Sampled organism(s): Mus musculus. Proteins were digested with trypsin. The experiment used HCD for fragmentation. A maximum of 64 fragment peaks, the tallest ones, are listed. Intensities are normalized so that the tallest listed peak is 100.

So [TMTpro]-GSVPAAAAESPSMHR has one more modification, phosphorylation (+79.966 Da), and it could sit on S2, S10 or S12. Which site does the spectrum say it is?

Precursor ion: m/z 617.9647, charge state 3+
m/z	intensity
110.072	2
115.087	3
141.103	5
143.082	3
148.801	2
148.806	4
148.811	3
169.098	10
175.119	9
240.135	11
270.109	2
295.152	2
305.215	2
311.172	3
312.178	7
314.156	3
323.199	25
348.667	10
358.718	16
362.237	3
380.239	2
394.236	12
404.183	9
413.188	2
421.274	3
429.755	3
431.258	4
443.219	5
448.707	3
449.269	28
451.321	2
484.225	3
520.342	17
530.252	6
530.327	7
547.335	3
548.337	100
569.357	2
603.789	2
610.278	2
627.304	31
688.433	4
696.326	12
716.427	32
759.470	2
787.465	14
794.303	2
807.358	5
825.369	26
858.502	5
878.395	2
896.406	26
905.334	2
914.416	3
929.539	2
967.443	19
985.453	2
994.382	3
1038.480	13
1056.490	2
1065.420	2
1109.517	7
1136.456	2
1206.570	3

Assigned site S10: [TMTpro]-GSVPAAAAES[Phospho]PSMHR. S10, not S12, is consistent with y5^2 at 314.156, y4 at 530.252 and y5 at 627.304. b2 at 449.269, b3 at 548.337 and b5 at 716.427 can be explained by S10 but not by S2.

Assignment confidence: 0.99
Fragment assignments: b3 at 548.34 | b5 at 716.43 | y5 at 627.30 | b2 at 449.27 | y7-98 at 825.37 | y8-98 at 896.41 | y9-98 at 967.44 | a3 at 520.34 | b6 at 787.47 | y10-98 at 1038.48 | y6-98 at 696.33 | internal PAA at 240.14 | y6-98^2 at 348.67 | internal PA at 169.10 | y1 at 175.12 | b3-18 at 530.33 | y2 at 312.18 | y11-98 at 1109.52 | y4 at 530.25 | b7 at 858.50 | internal PA-28 at 141.10 | y3 at 443.22 | a5 at 688.43 | b2-18 at 431.26 | y12-98 at 1206.57 | internal PAAA at 311.17 | y8 at 994.38 | internal AA at 143.08 | y8-98^2 at 448.71 | b1 at 362.24 | a2 at 421.27 | y9-98^2 at 484.23 | internal AA-28 at 115.09 | y5^2 at 314.16 | y9 at 1065.42 | b8 at 929.54 | imm. H at 110.07 | whole tag at 305.22 | y6 at 794.30 | y10 at 1136.46 | y2-17 at 295.15 | y7-18 at 905.33 | y12-98^2 at 603.79 | y5-17 at 610.28 | y7-98^2 at 413.19 | a6 at 759.47